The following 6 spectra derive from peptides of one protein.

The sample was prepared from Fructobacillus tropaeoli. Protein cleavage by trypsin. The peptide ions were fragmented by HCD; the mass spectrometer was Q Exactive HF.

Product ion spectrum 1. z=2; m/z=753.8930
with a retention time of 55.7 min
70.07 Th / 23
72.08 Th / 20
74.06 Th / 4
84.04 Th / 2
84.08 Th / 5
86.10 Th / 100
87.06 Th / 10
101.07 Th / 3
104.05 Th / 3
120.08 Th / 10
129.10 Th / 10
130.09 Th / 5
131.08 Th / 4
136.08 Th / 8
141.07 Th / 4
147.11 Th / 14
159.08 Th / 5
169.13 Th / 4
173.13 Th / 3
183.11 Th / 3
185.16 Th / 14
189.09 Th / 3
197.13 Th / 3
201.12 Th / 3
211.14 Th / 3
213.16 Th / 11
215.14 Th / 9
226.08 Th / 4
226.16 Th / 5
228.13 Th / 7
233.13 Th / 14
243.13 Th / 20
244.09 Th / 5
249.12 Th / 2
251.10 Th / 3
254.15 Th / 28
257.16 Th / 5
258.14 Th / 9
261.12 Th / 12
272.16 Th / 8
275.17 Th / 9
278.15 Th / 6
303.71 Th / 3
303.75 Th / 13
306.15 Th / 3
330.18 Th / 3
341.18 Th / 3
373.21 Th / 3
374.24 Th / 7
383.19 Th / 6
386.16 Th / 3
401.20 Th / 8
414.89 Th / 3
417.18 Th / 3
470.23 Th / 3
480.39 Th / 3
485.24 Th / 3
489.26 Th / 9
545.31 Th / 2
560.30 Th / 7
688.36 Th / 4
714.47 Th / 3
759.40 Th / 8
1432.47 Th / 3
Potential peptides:
1. GTLEFSIAQADVQK, probability 99%
What each peak is:
147.11 y1 +K
275.17 y2 +Q
374.24 y3 +V
489.26 y4 +D
560.30 y5 +A
688.36 y6 +Q
759.40 y7 +A
159.08 b2 +GT
272.16 b3 +L
401.20 b4 +E
129.10 y1-18
130.09 y1-17
257.16 y2-18
258.14 y2-17
141.07 b2-18
254.15 b3-18
383.19 b4-18
131.08 a2
373.21 a4
173.13 int(SI-28)
183.11 int(SI-18)
197.13 int(TL-18)
201.12 int(SI)
215.14 int(TL)
228.13 int(VQ)
243.13 int(LE)
72.08 imm V
74.06 imm T
84.04 imm E-18
84.08 imm K-17
86.10 imm L/I
101.07 imm Q
120.08 imm F

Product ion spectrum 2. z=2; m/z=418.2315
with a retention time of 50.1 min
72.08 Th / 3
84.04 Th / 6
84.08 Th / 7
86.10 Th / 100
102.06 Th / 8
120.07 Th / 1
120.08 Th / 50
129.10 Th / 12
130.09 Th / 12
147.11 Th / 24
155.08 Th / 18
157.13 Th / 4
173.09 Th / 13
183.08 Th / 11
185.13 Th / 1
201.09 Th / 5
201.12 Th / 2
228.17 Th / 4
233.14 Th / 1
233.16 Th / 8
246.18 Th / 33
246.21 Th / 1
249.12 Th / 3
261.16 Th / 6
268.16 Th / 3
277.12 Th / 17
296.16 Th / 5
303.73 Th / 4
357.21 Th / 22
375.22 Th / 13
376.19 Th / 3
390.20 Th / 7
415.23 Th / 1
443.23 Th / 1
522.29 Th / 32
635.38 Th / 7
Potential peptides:
1. EALFEVK, probability 99%
What each peak is:
147.11 y1 +K
246.18 y2 +V
375.22 y3 +E
522.29 y4 +F
635.38 y5 +L
201.09 b2 +EA
129.10 y1-18
130.09 y1-17
228.17 y2-18
357.21 y3-18
183.08 b2-18
296.16 b3-18
443.23 b4-18
102.06 a1
173.09 a2
157.13 int(AL-28)
185.13 int(AL)
233.16 int(LF-28)
249.12 int(FE-28)
261.16 int(LF)
277.12 int(FE)
376.19 int(FEV)
390.20 int(LFE)
72.08 imm V
84.04 imm E-18
84.08 imm K-17
86.10 imm L/I
120.08 imm F

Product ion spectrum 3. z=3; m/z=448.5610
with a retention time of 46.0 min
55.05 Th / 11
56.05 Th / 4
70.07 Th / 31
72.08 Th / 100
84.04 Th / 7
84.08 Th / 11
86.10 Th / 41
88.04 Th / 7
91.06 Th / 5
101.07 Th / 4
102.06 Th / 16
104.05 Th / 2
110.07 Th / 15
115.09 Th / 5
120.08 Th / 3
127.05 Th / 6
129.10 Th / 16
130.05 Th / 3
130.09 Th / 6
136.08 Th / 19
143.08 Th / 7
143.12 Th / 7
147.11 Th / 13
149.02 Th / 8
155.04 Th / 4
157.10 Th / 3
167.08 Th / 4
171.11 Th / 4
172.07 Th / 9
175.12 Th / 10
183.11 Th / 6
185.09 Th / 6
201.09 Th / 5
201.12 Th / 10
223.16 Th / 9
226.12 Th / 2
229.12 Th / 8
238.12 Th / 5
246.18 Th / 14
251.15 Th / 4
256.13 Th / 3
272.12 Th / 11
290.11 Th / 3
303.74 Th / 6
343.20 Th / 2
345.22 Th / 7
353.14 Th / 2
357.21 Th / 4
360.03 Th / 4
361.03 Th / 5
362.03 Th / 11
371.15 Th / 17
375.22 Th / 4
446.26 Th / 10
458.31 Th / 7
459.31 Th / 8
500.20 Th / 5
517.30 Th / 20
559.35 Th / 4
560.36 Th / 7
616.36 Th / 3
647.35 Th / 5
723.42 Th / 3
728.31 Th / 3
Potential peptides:
1. IDPSADEVAAEVK, probability 99%
What each peak is:
147.11 y1 +K
246.18 y2 +V
375.22 y3 +E
446.26 y4 +A
517.30 y5 +A
616.36 y6 +V
229.12 b2 +ID
728.31 b7
129.10 y1-18
130.09 y1-17
357.21 y3-18
201.12 a2
115.09 int(AA-28)
143.08 int(AA)
143.12 int(VA-28)
157.10 int(PS-28)
167.08 int(PS-18)
171.11 int(VA)
185.09 int(PS)
201.09 int(AE)
238.12 int(PSA-18)
256.13 int(PSA)
272.12 int(AAE)
371.15 int(DPSA)
500.20 int(PSADE)
70.07 imm P
72.08 imm V
84.04 imm E-18
84.08 imm K-17
86.10 imm L/I
88.04 imm D
102.06 imm E

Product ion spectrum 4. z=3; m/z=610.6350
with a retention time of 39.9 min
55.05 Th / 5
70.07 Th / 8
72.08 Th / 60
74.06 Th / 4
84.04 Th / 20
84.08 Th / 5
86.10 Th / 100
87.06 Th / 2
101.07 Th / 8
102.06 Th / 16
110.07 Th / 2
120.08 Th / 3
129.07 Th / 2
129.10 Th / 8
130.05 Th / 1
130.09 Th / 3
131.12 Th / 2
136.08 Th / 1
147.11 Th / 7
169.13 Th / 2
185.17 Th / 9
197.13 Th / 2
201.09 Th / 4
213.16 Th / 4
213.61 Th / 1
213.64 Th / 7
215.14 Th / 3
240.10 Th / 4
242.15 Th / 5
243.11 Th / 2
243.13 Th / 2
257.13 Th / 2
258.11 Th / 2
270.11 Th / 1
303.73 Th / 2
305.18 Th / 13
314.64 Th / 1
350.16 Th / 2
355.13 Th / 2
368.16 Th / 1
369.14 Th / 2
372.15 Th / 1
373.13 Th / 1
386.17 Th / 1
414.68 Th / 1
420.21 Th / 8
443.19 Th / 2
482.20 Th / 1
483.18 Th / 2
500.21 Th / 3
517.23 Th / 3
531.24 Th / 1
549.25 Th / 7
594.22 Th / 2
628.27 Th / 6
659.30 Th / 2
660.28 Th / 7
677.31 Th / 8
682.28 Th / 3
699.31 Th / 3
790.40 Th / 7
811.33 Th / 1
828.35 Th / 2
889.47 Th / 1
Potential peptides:
1. QQENQAELVLQEDGTK, probability 99%
What each peak is:
147.11 y1 +K
74.06 y1^2+
305.18 y3 +GT
420.21 y4 +D
549.25 y5 +E
677.31 y6 +Q
790.40 y7 +L
889.47 y8 +V
257.13 b2 +QQ
386.17 b3 +E
500.21 b4 +N
628.27 b5 +Q
699.31 b6 +A
828.35 b7 +E
129.10 y1-18
130.09 y1-17
531.24 y5-18
659.30 y6-18
660.28 y6-17
240.10 b2-17
368.16 b3-18
369.14 b3-17
482.20 b4-18
483.18 b4-17
682.28 b6-17
811.33 b7-17
101.07 a1
185.17 int(LV-28)
201.09 int(AE)
213.16 int(LV)
215.14 int(EL-28)
242.15 int(LQ)
243.11 int(NQ)
243.13 int(EL)
258.11 int(QE)
355.13 int(QED-18)
372.15 int(QEN)
373.13 int(QED)
443.19 int(ENQA)
72.08 imm V
84.04 imm E-18
84.08 imm K-17
86.10 imm L/I
87.06 imm N
102.06 imm E

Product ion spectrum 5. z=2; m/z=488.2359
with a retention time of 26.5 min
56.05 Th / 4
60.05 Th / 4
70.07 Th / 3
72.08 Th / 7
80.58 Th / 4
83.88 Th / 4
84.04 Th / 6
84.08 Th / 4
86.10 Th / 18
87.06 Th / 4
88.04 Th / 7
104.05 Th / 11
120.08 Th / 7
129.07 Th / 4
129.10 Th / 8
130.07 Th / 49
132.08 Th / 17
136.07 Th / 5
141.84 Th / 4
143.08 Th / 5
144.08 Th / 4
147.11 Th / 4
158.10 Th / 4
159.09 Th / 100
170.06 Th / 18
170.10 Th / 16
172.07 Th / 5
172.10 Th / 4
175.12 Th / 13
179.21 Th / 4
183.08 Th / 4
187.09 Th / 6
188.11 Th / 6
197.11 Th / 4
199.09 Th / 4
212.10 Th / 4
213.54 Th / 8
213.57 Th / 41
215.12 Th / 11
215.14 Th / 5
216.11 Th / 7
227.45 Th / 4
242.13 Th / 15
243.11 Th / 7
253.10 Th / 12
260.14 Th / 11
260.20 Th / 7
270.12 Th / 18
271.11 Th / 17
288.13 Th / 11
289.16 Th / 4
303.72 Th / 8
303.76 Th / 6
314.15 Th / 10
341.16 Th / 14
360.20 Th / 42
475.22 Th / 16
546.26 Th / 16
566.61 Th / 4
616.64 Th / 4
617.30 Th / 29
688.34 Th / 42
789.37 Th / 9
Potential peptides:
1. WTAAADANR, probability 99%
What each peak is:
175.12 y1 +R
289.16 y2 +N
360.20 y3 +A
475.22 y4 +D
546.26 y5 +A
617.30 y6 +A
688.34 y7 +A
288.13 b2 +WT
270.12 b2-18
341.16 b3-18
260.14 a2
143.08 int(AA)
87.06 imm N
88.04 imm D
159.09 imm W

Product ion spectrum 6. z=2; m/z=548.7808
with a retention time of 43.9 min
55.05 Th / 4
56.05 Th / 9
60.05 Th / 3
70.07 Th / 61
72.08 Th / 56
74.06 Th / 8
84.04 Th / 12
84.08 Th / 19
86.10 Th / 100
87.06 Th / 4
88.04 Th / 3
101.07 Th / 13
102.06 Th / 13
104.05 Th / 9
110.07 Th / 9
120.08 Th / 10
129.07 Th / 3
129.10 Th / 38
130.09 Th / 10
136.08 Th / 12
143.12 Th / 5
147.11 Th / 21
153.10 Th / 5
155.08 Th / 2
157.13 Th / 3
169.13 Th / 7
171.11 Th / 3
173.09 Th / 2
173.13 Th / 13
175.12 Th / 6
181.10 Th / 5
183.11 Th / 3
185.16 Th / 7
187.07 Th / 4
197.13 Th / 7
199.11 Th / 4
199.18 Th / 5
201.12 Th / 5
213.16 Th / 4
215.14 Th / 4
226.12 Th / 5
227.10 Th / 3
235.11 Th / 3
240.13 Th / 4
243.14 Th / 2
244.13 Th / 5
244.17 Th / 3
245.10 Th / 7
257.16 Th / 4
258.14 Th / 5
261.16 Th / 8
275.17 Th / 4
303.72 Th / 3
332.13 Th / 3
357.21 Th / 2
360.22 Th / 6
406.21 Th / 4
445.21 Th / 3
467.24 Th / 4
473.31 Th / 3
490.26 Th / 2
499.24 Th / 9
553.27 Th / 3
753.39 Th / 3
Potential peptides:
1. VPM[Oxidation]SLFMQK, probability 99%
What each peak is:
147.11 y1 +K
275.17 y2 +Q
406.21 y3 +M
553.27 y4 +F
753.39 y6 +SL
499.24 y8^2+ +PM[Oxidation]
197.13 b2 +VP
129.10 y1-18
130.09 y1-17
257.16 y2-18
258.14 y2-17
467.24 y8-64^2+
169.13 a2
173.13 int(SL-28)
183.11 int(SL-18)
201.12 int(SL)
245.10 int(PM[Oxidation])
332.13 int(PM[Oxidation]S)
445.21 int(PM[Oxidation]SL)
60.05 imm S
70.07 imm P
72.08 imm V
84.04 imm Q-17
84.08 imm K-17
86.10 imm L/I
101.07 imm Q
104.05 imm M
120.08 imm F

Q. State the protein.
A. Trigger factor (tig, A0A3F3GZ32).

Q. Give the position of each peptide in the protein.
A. WTAAADANR (4-12), GTLEFSIAQADVQK (13-26), VPMSLFMQK (49-57), QQENQAELVLQEDGTK (145-160), EALFEVK (233-239), IDPSADEVAAEVK (376-388).

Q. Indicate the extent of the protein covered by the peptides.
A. 16%, that is 68 of 430 residues.